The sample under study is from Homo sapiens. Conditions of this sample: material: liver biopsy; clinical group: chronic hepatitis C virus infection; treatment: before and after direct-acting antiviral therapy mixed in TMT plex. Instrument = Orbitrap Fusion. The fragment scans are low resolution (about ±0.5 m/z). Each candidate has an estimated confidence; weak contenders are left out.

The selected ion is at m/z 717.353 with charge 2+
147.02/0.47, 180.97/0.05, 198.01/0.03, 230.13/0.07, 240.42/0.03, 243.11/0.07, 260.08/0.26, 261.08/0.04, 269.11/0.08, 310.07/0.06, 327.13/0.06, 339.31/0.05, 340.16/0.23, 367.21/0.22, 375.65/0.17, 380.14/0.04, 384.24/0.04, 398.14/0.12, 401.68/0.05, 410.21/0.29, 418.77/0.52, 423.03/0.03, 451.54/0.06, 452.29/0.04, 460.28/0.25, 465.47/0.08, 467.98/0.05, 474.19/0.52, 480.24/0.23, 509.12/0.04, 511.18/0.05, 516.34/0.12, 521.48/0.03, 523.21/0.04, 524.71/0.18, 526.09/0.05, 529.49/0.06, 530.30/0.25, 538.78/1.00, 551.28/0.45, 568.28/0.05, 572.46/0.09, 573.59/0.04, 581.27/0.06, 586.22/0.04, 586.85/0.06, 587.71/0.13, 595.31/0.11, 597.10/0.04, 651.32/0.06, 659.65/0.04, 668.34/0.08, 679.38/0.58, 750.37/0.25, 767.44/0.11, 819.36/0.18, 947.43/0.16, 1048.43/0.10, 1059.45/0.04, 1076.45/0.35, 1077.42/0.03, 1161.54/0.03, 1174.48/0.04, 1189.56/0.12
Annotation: 147.02 [y1], 260.08 [y2], 367.21 [b1], 480.24 [b2], 551.28 [b3], 679.38 [b4], 750.37 [b5], 375.65 [b5 2+], 1174.48 [b8], 587.71 [b8 2+], 243.11 [y2-NH3], 586.22 [y5-H3PO4], 819.36 [b6-H3PO4], 410.21 [b6-H3PO4 2+], 947.43 [b7-H3PO4], 474.19 [b7-H3PO4 2+], 1076.45 [b8-H3PO4], 538.78 [b8-H3PO4 2+], 1189.56 [b9-H3PO4], 595.31 [b9-H3PO4 2+], 339.31 [a1], 651.32 [a4], 668.34 [p-H3PO4 2+], 1077.42 [b8-H3PO4 isotope]
Interpretation: [+229.1629]-HLAQAS[+79.9663]QELQ
Confidence in the match: 99%
Could also be: n/a
Formula: C55[13C]4H98N16[15N]O22P
Calculated monoisotopic mass: 1432.6914 Da
Intensity explained: 63%
Bonds covered: 7 of 9
Protein match: Proprotein convertase subtilisin/kexin type 9 (PCSK9, Q8NBP7)
Position in protein: 683-692
Organism: Homo sapiens